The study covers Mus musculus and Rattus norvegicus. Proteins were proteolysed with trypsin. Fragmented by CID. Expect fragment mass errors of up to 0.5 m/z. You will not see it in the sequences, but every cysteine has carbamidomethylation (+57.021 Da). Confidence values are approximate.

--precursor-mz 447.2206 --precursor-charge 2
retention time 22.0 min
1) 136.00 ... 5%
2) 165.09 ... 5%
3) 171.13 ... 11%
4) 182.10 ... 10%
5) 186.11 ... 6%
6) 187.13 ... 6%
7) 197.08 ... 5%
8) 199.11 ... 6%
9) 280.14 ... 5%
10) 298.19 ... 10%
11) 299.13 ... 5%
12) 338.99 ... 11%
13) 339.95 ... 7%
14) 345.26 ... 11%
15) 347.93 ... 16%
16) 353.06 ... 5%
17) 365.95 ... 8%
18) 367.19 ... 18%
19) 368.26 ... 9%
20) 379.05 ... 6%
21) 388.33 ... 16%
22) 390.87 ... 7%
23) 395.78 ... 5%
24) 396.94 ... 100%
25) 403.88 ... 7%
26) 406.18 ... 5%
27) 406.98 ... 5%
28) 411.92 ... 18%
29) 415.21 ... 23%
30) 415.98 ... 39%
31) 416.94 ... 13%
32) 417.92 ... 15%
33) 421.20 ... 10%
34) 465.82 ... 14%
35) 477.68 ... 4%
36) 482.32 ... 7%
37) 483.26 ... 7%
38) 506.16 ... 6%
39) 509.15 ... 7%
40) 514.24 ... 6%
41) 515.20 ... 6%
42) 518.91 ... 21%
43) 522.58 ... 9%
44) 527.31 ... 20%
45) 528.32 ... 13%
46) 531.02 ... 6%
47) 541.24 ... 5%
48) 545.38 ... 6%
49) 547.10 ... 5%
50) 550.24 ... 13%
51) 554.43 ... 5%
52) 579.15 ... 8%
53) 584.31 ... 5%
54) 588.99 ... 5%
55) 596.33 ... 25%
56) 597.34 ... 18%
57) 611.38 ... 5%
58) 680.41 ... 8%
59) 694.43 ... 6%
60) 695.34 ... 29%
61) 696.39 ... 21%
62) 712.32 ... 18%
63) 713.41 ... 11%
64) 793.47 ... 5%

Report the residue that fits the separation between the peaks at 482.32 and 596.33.
Peak-to-peak difference 114.01; matches asparagine (N), residue mass 114.04.

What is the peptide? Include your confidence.
TPVNDGKY (firm)

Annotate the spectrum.
136.00 Y immonium; 171.13 a2; 182.10 y1; 199.11 b2; 280.14 b3-H2O; 298.19 b3; 367.19 y3; 396.94 y7^2; 482.32 y4; 509.15 b5-H2O; 527.31 b5; 584.31 b6; 596.33 y5; 694.43 b7-H2O; 695.34 y6; 712.32 b7

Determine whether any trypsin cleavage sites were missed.
The count is 1, after K7.

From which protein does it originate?
Neurexin-3 (Nrxn3, Q6P9K9, Mus musculus), residues 1171 to 1178 (not unique: other genes encoding it, 3).